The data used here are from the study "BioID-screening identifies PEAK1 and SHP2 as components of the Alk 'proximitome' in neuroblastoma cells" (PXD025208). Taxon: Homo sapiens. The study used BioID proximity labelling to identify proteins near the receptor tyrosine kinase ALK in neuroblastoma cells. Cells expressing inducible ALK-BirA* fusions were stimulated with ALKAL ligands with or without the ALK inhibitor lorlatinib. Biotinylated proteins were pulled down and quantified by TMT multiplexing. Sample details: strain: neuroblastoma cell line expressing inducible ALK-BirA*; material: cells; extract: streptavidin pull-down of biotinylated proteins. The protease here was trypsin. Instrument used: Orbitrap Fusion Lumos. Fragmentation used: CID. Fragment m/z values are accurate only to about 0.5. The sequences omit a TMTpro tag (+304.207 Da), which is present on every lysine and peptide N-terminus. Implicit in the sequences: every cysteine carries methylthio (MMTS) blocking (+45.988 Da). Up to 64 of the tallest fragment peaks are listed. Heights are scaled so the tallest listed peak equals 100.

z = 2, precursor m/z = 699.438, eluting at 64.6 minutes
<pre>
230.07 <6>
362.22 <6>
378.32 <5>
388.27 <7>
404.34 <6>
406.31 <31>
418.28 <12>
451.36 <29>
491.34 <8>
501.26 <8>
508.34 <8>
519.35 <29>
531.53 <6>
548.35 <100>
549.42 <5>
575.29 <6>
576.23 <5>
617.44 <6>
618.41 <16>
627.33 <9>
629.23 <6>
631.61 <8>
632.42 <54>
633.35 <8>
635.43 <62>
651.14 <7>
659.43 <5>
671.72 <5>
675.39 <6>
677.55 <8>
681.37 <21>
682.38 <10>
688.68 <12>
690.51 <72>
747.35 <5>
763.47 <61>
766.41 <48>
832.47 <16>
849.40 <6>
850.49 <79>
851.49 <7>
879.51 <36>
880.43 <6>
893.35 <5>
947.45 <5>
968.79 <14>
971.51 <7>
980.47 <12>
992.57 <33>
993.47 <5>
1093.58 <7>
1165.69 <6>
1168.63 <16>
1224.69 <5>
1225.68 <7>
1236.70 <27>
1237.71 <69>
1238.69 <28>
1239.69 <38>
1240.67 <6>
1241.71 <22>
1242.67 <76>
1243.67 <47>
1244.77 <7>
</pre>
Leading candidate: TILMSPK (0.99)
Calculated mass: 1396.8609 Da; Order not fixed by the main ion series: none
Interpreted peaks: 451.36 -> y1, 548.35 -> y2, 635.43 -> y3, 766.41 -> y4, 879.51 -> y5, 992.57 -> y6, 406.31 -> b1, 519.35 -> b2, 632.42 -> b3, 763.47 -> b4, 850.49 -> b5, 947.45 -> b6, 617.44 -> y3-H2O, 618.41 -> y3-NH3, 501.26 -> b2-H2O, 832.47 -> b5-H2O, 378.32 -> a1, 491.34 -> a2, 690.51 -> parent-H2O²⁺, 549.42 -> y2 isotope, 633.35 -> b3 isotope, 851.49 -> b5 isotope, 880.43 -> y5 isotope, 993.47 -> y6 isotope